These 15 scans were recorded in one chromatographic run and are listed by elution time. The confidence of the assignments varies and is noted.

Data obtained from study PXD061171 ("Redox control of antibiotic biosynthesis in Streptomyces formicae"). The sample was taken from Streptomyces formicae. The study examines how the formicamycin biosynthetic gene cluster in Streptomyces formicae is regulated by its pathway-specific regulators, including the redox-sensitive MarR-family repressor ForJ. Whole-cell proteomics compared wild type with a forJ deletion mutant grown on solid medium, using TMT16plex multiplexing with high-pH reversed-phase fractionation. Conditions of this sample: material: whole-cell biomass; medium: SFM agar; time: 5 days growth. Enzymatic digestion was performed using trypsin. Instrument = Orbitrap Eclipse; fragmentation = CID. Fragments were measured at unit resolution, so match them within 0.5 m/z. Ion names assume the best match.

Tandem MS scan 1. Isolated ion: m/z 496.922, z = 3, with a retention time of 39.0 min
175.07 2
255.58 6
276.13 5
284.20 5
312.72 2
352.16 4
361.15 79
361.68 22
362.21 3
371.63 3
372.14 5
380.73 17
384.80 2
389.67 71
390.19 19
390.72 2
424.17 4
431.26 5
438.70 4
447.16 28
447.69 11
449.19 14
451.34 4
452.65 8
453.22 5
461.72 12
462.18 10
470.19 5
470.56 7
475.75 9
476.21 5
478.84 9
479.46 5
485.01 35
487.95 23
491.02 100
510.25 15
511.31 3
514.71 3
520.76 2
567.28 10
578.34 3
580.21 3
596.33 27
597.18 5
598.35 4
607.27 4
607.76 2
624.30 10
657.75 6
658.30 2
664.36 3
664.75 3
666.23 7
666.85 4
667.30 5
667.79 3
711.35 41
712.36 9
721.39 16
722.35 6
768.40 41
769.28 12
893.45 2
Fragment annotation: 175.07 [y1+]; 276.13 [y2+]; 312.72 [y6++]; 361.15 [y7++]; 380.73 [y8-H2O++]; 389.67 [y8++]; 431.26 [b2-H2O+]; 447.16 [y9++]; 449.19 [b2+]; 461.72 [b7++]; 491.02 [p-H2O+++]; 510.25 [y4+]; 511.31 [y4+ iso1]; 520.76 [y10++]; 567.28 [y5+]; 578.34 [b3-H2O+]; 596.33 [b3+]; 597.18 [b3+ iso1]; 624.30 [y6+]; 711.35 [b4+]; 712.36 [b4+ iso1]; 721.39 [y7+]; 722.35 [y7+ iso1]; 768.40 [b5+]; 769.28 [b5+ iso1]; 893.45 [y9+]
Top hit: [TMTpro]-GSFN[Deamidated]GPGGPHTR
P(correct): 0.99

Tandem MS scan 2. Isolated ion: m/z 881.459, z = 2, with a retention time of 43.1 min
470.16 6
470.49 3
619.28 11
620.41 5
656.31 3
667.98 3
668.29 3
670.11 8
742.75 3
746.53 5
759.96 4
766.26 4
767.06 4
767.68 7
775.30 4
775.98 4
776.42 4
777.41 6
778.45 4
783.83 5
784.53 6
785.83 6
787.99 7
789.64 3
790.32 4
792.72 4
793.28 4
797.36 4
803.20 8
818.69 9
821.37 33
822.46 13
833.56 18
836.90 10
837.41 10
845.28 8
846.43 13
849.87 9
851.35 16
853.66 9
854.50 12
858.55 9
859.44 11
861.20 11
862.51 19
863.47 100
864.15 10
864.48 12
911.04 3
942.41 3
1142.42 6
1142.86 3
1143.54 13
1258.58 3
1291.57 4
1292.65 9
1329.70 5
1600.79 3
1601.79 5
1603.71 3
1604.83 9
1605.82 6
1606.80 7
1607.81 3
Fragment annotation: 470.16 [y4+]; 619.28 [b3+]; 620.41 [b3+ iso1]; 656.31 [y6+]; 784.53 [y7+]; 837.41 [y8-H2O+]; 942.41 [y9+]; 1291.57 [b10+]
Top hit: [TMTpro]-QADAESAQGEPVVR as its M+1 isotope
P(correct): 0.55

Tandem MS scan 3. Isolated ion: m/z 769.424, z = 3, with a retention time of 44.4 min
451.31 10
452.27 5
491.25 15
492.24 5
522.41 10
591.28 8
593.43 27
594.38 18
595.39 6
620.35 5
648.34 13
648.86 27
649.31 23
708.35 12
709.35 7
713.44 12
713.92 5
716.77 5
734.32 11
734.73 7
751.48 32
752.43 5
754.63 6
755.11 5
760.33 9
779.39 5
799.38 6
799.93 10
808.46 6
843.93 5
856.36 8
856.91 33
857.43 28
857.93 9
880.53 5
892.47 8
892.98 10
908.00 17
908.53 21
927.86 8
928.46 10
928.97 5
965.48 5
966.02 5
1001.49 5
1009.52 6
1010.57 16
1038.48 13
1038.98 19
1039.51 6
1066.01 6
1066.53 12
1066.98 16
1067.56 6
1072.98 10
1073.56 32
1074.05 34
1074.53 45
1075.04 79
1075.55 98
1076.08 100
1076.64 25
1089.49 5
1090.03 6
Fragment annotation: 451.31 [y1+]; 491.25 [b2+]; 492.24 [b2+ iso1]; 522.41 [y2+]; 593.43 [y3+]; 620.35 [b3+]; 648.34 [b7++]; 708.35 [y4+]; 779.39 [y5+]; 856.91 [b11++]; 880.53 [y6+]; 927.86 [b13++]; 1009.52 [y7+]
Top hit: [TMTpro]-ADEAGK[TMTpro]DETADAAK[TMTpro] as its M+2 isotope
P(correct): 0.90

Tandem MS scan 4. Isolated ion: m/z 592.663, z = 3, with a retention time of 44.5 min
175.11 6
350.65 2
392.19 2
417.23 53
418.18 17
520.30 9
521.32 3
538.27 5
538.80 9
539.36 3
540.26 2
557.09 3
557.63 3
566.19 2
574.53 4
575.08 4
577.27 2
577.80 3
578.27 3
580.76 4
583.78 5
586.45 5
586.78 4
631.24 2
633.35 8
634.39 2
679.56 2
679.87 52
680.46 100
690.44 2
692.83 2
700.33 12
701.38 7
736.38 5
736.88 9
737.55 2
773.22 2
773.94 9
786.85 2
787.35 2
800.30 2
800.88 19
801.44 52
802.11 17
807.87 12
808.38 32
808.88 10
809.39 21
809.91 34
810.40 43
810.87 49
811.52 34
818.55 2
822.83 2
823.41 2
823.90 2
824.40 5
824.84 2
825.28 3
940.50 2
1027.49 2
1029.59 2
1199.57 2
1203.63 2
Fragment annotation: 175.11 [y1+]; 417.23 [y3+]; 418.18 [y3+ iso1]; 520.30 [b3+]; 521.32 [b3+ iso1]; 538.80 [b8++]; 577.80 [b9-H2O++]; 633.35 [b4+]; 634.39 [b4+ iso1]; 679.87 [b11++]; 690.44 [b5+]; 700.33 [y6+]; 736.88 [b12++]; 800.88 [b13++]; 940.50 [y8-NH3+]
Top hit: [TMTpro]-SGAIGQTRPADIER as its M+1 isotope
P(correct): 0.99

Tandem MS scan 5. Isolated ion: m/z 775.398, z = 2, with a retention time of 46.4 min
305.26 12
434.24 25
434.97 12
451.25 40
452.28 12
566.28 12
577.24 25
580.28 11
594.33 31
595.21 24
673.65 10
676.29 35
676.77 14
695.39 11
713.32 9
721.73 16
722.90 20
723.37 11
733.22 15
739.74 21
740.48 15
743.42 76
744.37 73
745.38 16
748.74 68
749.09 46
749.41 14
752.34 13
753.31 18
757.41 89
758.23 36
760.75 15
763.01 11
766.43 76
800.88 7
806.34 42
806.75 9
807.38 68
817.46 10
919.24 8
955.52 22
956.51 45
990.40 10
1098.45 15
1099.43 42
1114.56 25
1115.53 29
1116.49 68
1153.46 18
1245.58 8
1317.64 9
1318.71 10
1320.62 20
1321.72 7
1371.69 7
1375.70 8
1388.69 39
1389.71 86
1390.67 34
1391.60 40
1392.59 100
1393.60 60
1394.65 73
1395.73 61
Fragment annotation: 434.24 [b1+]; 451.25 [y1+]; 452.28 [y1+ iso1]; 566.28 [a2+]; 577.24 [b2-NH3+]; 580.28 [y2+]; 594.33 [b2+]; 743.42 [y3+]; 806.34 [b4+]; 955.52 [y5+]; 1098.45 [b6+]; 1115.53 [y6+]
Top hit: [TMTpro]-EC[Carbamidomethyl]PDYEK[TMTpro] as its M+1 isotope
P(correct): 0.95

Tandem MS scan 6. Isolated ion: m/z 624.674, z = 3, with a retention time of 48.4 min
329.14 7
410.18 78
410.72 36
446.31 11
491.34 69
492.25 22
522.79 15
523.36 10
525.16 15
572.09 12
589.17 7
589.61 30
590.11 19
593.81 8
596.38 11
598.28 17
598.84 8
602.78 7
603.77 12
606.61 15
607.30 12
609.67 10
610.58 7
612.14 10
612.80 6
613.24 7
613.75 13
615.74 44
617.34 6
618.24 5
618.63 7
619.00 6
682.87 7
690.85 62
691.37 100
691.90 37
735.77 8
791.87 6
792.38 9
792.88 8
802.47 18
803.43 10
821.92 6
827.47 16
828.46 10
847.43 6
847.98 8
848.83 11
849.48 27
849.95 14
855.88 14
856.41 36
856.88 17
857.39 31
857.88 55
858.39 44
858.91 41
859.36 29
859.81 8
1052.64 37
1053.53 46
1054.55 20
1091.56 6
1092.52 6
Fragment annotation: 410.18 [b5++]; 491.34 [b2+]; 492.25 [b2+ iso1]; 522.79 [b7++]; 617.34 [y6+]; 690.85 [y13++]; 735.77 [b12++]; 792.38 [b13++]; 802.47 [b5-NH3+]; 803.43 [b5-NH3+ iso1]; 827.47 [y8+]; 828.46 [y8+ iso1]; 848.83 [b14++]; 1052.64 [y10+]
Top hit: [TMTpro]-ADGRDPQPLGSAINR as its M+1 isotope
P(correct): 0.95

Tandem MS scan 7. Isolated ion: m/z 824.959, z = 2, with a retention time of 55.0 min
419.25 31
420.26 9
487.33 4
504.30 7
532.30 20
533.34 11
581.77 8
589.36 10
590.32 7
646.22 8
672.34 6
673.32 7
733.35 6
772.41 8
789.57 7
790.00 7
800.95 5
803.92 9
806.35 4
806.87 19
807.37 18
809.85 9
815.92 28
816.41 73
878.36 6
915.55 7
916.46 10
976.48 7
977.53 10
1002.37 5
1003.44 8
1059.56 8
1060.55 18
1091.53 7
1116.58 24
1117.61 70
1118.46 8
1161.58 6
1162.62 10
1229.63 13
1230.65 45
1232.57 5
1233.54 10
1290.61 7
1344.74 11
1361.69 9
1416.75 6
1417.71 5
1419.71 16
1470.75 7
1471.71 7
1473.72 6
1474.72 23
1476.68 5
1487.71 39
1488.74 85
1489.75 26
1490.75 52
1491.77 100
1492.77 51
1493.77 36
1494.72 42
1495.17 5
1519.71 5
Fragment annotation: 419.25 [b1+]; 420.26 [b1+ iso1]; 487.33 [y5+]; 504.30 [a2+]; 532.30 [b2+]; 589.36 [b3+]; 646.22 [b4+]; 672.34 [y7+]; 733.35 [b5+]; 772.41 [b6-H2O+]; 816.41 [p-NH3++]; 915.55 [y10+]; 976.48 [b8+]; 1002.37 [y11+]; 1059.56 [y12+]; 1116.58 [y13+]; 1161.58 [b10+]; 1229.63 [y14+]; 1232.57 [b11+]; 1473.72 [b14+]
Top hit: [TMTpro]-NLGGSGSVNAAGALR as its M+1 isotope
P(correct): 0.45
Runners-up: [TMTpro]-NLGGSGSVN[Deamidated]AAGALR, probability 0.45
Either deamidation, or the instrument picked a heavier isotope.

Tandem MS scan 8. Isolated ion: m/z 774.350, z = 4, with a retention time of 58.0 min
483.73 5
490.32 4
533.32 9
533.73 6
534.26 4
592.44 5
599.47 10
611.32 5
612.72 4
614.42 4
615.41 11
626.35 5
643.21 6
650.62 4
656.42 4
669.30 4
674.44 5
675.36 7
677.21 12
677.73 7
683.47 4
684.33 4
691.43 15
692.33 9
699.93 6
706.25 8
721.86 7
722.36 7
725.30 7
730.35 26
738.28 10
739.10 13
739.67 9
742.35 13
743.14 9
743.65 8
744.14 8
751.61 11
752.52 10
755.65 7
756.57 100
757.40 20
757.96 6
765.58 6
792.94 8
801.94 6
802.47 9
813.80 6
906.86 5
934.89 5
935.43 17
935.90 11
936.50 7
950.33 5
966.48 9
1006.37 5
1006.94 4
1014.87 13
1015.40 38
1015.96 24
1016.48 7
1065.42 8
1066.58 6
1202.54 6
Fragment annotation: 490.32 [y4+]; 533.32 [y9++ or b7++]; 592.44 [b3+]; 677.21 [y17+++]; 691.43 [b4+]; 706.25 [y6+]; 756.57 [y12++]; 934.89 [y16++]; 966.48 [b6+]; 1014.87 [y17++ or b15++]; 1065.42 [y9+]; 1066.58 [y9+ iso1]
Top hit: [TMTpro]-TEGVC[Carbamidomethyl]DVC[Carbamidomethyl]GGELYQREDDSEDTVR as its M+1 isotope
P(correct): 0.95

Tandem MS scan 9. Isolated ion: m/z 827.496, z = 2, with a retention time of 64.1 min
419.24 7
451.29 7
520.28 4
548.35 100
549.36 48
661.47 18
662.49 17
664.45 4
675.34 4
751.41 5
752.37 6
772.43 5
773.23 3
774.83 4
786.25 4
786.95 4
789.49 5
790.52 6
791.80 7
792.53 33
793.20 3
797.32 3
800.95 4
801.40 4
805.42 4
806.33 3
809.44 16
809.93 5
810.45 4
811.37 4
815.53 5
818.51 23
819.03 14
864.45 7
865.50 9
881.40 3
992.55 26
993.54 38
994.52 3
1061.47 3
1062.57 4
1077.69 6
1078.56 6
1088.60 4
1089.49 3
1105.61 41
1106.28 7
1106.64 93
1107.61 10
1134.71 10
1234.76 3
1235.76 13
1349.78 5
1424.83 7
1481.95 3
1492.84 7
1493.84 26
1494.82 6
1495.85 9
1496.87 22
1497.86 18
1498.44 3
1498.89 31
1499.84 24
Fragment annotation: 419.24 [b1+]; 451.29 [y1+]; 520.28 [b2+]; 548.35 [y2+]; 661.47 [y3+]; 664.45 [b4+]; 751.41 [b5+]; 772.43 [y4-NH3+]; 789.49 [y4+]; 864.45 [b6+]; 992.55 [b7+]; 1077.69 [a8+]; 1088.60 [b8-NH3+]; 1089.49 [b8-NH3+ iso1]; 1105.61 [b8+]; 1234.76 [y9+]
Top hit: [TMTpro]-NTGSSLQLPK[TMTpro] as its M+1 isotope
P(correct): 0.85
Runners-up: [TMTpro]-NTGSSLQ[Deamidated]LPK[TMTpro], probability 0.10
Either deamidation, or the instrument picked a heavier isotope.

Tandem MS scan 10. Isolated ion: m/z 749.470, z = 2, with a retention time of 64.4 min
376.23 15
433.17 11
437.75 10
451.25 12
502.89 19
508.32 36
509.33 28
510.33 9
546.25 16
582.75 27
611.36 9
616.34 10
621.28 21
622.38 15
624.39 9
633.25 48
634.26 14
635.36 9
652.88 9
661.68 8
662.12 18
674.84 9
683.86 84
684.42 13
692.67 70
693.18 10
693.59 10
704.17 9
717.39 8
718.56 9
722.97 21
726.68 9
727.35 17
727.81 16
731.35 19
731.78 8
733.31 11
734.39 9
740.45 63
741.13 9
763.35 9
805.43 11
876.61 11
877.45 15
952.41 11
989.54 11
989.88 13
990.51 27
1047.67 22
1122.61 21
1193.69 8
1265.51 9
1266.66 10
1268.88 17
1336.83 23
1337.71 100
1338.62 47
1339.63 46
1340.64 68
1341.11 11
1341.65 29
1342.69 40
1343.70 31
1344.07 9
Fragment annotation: 376.23 [b1+]; 433.17 [b2+]; 451.25 [y1+]; 508.32 [y2+]; 546.25 [b3+]; 621.28 [y3+]; 633.25 [b4+]; 634.26 [b4+ iso1]; 692.67 [y4+]; 763.35 [y5+]; 805.43 [b6+]; 876.61 [b7+]; 989.54 [b8+]
Top hit: [TMTpro]-AGLSTAALGK[TMTpro] as its M+1 isotope
P(correct): 0.99

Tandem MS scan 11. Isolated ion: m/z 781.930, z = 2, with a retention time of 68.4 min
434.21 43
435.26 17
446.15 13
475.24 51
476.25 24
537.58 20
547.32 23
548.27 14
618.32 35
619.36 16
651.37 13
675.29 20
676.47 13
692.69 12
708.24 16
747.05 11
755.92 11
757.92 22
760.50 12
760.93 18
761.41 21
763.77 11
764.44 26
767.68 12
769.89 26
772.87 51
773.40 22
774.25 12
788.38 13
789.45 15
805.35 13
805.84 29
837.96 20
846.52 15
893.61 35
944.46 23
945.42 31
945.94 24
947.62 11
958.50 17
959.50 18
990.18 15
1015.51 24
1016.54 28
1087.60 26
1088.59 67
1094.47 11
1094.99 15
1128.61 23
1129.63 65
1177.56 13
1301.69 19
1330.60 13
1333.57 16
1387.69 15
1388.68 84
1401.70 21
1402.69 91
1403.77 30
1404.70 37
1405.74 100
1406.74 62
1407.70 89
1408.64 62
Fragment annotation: 434.21 [b1+]; 435.26 [b1+ iso1]; 475.24 [y4+]; 547.32 [b2+]; 618.32 [b3+]; 619.36 [b3+ iso1]; 675.29 [b4+]; 760.50 [a5+]; 772.87 [p-H2O++]; 788.38 [b5+]; 944.46 [y9+]; 958.50 [b7+]; 1015.51 [y10+]; 1087.60 [b8+]; 1128.61 [y11+]; 1387.69 [b11+]
Top hit: [TMTpro]-ELAGLGLEGQDR as its M+1 isotope
P(correct): 0.99

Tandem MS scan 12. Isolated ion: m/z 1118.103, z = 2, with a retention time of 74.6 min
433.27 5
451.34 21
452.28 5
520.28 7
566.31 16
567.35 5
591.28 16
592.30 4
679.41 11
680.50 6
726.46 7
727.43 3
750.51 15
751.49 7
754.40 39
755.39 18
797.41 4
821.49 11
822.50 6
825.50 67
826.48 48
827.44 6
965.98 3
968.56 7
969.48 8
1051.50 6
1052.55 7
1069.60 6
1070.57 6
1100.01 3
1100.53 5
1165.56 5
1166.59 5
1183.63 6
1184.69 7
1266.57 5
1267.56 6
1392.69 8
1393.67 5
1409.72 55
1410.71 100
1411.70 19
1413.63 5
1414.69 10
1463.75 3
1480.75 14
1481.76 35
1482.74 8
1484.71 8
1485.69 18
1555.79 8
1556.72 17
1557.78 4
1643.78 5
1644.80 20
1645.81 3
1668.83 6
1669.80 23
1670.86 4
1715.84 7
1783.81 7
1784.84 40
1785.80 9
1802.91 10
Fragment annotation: 451.34 [y1+]; 452.28 [y1+ iso1]; 520.28 [b3+]; 566.31 [y2+]; 567.35 [y2+ iso1]; 591.28 [b4+]; 679.41 [y3+]; 680.50 [y3+ iso1]; 726.46 [a5+]; 750.51 [y4+]; 751.49 [y4+ iso1]; 754.40 [b5+]; 755.39 [b5+ iso1]; 797.41 [a6+]; 821.49 [y5+]; 825.50 [b6+]; 968.56 [y6+]; 1051.50 [b8+]; 1052.55 [y7-NH3+]; 1069.60 [y7+]; 1165.56 [b9+]; 1166.59 [y8-NH3+]; 1183.63 [y8+]; 1266.57 [b10+]; 1392.69 [y10-NH3+]; 1393.67 [y10-NH3+ iso1]; 1409.72 [y10+]; 1413.63 [b11+]; 1463.75 [y11-NH3+]; 1480.75 [y11+]; 1484.71 [b12+]; 1555.79 [b13+]; 1643.78 [y12+]; 1668.83 [b14+]
Top hit: [TMTpro]-GASAYAPENTFAAIDK[TMTpro] as its M+1 isotope
P(correct): 0.95

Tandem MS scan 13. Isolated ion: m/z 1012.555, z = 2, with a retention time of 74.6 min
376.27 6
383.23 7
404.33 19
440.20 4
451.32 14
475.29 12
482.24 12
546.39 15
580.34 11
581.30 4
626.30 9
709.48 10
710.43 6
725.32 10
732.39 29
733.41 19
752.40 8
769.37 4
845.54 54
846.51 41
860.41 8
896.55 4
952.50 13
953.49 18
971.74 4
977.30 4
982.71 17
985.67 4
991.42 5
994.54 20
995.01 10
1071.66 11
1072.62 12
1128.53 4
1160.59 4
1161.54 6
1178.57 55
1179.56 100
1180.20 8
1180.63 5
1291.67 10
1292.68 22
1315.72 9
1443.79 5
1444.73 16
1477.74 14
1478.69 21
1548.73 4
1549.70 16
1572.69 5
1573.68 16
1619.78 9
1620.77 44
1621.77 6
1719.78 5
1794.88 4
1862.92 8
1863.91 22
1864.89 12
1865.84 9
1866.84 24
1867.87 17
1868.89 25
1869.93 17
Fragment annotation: 376.27 [a1+]; 404.33 [b1+]; 451.32 [y1+]; 475.29 [b2+]; 546.39 [b3+]; 580.34 [y2+]; 581.30 [y2+ iso1]; 709.48 [y3+]; 710.43 [y3+ iso1]; 732.39 [b5+]; 845.54 [b6+]; 952.50 [y5+]; 1071.66 [b8+]; 1128.53 [b9+]; 1160.59 [y7-H2O+]; 1161.54 [y7-NH3+]; 1178.57 [y7+]; 1291.67 [y8+]; 1443.79 [b11+]; 1477.74 [y10+]; 1548.73 [y11+]; 1572.69 [b12+]; 1619.78 [y12+]
Top hit: [TMTpro]-VAAGELPEGWEEK[TMTpro] as its M+1 isotope
P(correct): 0.99

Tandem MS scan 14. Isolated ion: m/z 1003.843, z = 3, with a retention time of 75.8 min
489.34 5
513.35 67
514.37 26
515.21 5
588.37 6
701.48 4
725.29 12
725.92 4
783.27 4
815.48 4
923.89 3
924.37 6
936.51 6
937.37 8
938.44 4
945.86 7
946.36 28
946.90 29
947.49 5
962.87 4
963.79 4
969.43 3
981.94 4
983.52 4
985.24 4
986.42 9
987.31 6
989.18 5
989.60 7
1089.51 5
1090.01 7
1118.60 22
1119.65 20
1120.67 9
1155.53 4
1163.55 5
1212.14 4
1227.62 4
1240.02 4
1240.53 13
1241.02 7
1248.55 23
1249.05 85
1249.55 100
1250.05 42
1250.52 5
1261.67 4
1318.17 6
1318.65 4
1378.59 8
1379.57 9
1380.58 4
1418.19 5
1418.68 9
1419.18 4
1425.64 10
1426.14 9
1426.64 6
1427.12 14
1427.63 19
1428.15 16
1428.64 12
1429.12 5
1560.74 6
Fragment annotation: 489.34 [b2+]; 513.35 [y4+]; 514.37 [y4+ iso1]; 588.37 [b3+]; 701.48 [b4+]; 725.29 [y12++]; 937.37 [y16-H2O++ or y16-NH3++]; 946.36 [y16++]; 1118.60 [b8+]; 1119.65 [b8+ iso1]; 1163.55 [y10+]; 1249.05 [b20++]; 1427.63 [b11-H2O+]; 1560.74 [b12+]
Top hit: [TMTpro]-ALVLNTSDTPEDRETTEFGDPLQR as its M+1 isotope
P(correct): 0.85

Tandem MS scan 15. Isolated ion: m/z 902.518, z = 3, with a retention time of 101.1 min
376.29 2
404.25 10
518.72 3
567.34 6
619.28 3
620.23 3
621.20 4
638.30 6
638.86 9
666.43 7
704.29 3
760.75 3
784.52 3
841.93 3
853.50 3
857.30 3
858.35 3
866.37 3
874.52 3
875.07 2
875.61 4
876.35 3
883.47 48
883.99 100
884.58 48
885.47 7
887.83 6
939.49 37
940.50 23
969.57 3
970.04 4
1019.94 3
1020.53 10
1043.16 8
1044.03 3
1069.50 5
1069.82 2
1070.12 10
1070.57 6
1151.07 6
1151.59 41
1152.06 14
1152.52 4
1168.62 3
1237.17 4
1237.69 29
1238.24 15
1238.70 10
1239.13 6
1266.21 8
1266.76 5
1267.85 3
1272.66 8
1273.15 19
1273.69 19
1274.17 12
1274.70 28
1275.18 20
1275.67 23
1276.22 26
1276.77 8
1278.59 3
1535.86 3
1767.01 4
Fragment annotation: 376.29 [a1+]; 404.25 [b1+]; 567.34 [b2+]; 621.20 [y5+]; 666.43 [b3+]; 883.99 [y16++]; 939.49 [b6+]; 940.50 [b6+ iso1]; 969.57 [y18++]; 1020.53 [y19++]; 1069.82 [y20++]; 1151.59 [y21++]; 1168.62 [y10-NH3+]; 1237.69 [b20++]
Top hit: [TMTpro]-VYVTGDPVTGLLVLVPRPYEGR as its M+1 isotope
P(correct): 0.90